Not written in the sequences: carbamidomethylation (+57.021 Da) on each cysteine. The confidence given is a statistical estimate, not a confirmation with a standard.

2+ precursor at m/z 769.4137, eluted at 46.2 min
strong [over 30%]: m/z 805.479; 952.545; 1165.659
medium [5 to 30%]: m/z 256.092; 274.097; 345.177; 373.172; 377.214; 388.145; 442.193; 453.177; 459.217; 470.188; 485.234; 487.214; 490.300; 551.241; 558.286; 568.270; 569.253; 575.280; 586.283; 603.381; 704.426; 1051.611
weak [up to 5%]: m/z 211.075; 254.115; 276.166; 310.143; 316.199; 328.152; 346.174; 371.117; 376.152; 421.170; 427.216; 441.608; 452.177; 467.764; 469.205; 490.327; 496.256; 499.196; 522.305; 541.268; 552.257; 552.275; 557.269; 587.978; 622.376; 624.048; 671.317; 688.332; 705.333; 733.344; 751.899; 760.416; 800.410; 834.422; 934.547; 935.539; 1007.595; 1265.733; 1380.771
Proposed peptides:
- GTDVNVFTTILTTR (99%)
Chemical formula: C67H112N18O23
Error: -1.3 ppm
Matched intensity: 71%
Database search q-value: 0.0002
Observed mass: 1536.813 Da
Fragment matches: 256.092: b3-H2O, 276.166: y2, 345.177: a4, 373.172: b4, 377.214: y3, 459.217: a5, 467.764: y8-H2O++, 469.205: b5-H2O, 470.188: b5-NH3, 487.214: b5, 490.300: y4, 558.286: a6, 568.270: b6-H2O, 569.253: b6-NH3, 586.283: b6, 603.381: y5, 704.426: y6, 733.344: b7, 760.416: parent-H2O++, 805.479: y7, 934.547: y8-H2O, 952.545: y8, 1051.611: y9, 1165.659: y10

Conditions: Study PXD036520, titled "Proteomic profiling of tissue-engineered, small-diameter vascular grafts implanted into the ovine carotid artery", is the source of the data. The sample under study is from Ovis aries. Proteins were subjected to digestion with trypsin. Instrument = timsTOF Pro.